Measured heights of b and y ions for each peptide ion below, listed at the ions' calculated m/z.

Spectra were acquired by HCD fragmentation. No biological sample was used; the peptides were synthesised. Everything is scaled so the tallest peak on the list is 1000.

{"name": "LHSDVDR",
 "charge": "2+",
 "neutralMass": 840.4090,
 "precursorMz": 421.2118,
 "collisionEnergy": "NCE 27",
 "peak_list": {"175.1190": [95, "y1"], "251.1503": [1000, "b2"], "290.1459": [3, "y2"], "338.1823": [17, "b3"], "364.6697": [622, "y6++"], "389.2143": [106, "y3"], "453.2092": [6, "b4"], "504.2412": [63, "y4"], "591.2733": [650, "y5"], "667.3046": [6, "b6"], "728.3322": [30, "y6"]}}

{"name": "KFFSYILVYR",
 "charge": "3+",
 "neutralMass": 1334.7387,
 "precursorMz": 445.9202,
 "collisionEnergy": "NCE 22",
 "peak_list": {"175.1190": [37, "y1"], "219.1290": [104, "y3++"], "275.6710": [154, "y4++"], "276.1707": [44, "b2"], "332.2130": [39, "y5++"], "337.1708": [4, "b5++"], "338.1823": [283, "y2"], "393.7129": [18, "b6++"], "423.2391": [10, "b3"], "437.2507": [657, "y3"], "450.2549": [16, "b7++"], "510.2711": [86, "b4"], "550.3348": [1000, "y4"], "604.3292": [7, "y9++"], "663.4188": [95, "y5"], "673.3344": [762, "b5"], "786.4185": [430, "b6"], "899.5026": [78, "b7"], "998.5710": [4, "b8"]}}

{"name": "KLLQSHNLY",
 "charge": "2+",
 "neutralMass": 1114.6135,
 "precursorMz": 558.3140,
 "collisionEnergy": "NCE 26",
 "peak_list": {"182.0812": [357, "y1"], "242.1863": [72, "b2"], "295.1652": [148, "y2"], "354.2136": [63, "b6++"], "355.2704": [48, "b3"], "411.2350": [1000, "b7++"], "467.7771": [888, "b8++"], "483.3289": [39, "b4"], "546.2671": [62, "y4"], "633.2991": [101, "y5"], "707.4199": [189, "b6"], "761.3577": [87, "y6"], "821.4628": [206, "b7"], "874.4418": [262, "y7"], "987.5258": [155, "y8"]}}

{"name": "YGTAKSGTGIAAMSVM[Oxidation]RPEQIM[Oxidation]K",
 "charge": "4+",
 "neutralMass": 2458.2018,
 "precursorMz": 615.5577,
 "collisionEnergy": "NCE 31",
 "peak_list": {"147.1128": [398, "y1"], "221.0921": [232, "b2"], "294.1482": [312, "y2"], "322.1397": [86, "b3"], "393.1768": [36, "b4"], "407.2323": [77, "y3"], "412.2009": [35, "b9++"], "459.2473": [55, "y7++"], "504.2614": [115, "b11++"], "521.2719": [65, "b5"], "532.7650": [104, "y8++"], "535.2908": [50, "y4"], "582.2992": [126, "y9++"], "625.8152": [626, "y10++"], "664.3334": [96, "y5"], "689.6847": [52, "y19+++"], "691.3354": [648, "y11++"], "713.3637": [100, "y20+++"], "726.8540": [600, "y12++"], "761.3862": [195, "y6"], "762.3726": [805, "y13++"], "766.0535": [152, "y22+++"], "766.3730": [221, "b8"], "823.3945": [1000, "b9"], "847.4254": [63, "y15++"], "926.4599": [51, "y17++"], "936.4785": [268, "b10"], "969.9759": [83, "y18++"], "1007.5156": [86, "b11"]}}

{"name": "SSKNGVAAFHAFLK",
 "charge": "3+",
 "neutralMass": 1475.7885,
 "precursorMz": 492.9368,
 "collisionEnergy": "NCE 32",
 "peak_list": {"147.1128": [1000, "y1"], "175.0713": [106, "b2"], "260.1969": [320, "y2"], "303.1663": [56, "b3"], "308.1843": [337, "y5++"], "381.7185": [218, "y6++"], "407.2653": [125, "y3"], "417.2371": [139, "y7++"], "452.7556": [266, "y8++"], "474.2307": [208, "b5"], "478.3024": [368, "y4"], "500.2540": [401, "b10++"], "530.8005": [140, "y10++"], "535.7725": [304, "b11++"], "573.2991": [159, "b6"], "587.8220": [200, "y11++"], "609.3067": [224, "b12++"], "615.3613": [452, "y5"], "644.3362": [185, "b7"], "651.8695": [273, "y12++"], "665.8488": [95, "b13++"], "715.3734": [168, "b8"], "762.4297": [345, "y6"], "833.4669": [352, "y7"], "862.4418": [130, "b9"], "904.5040": [317, "y8"], "1060.5939": [67, "y10"]}}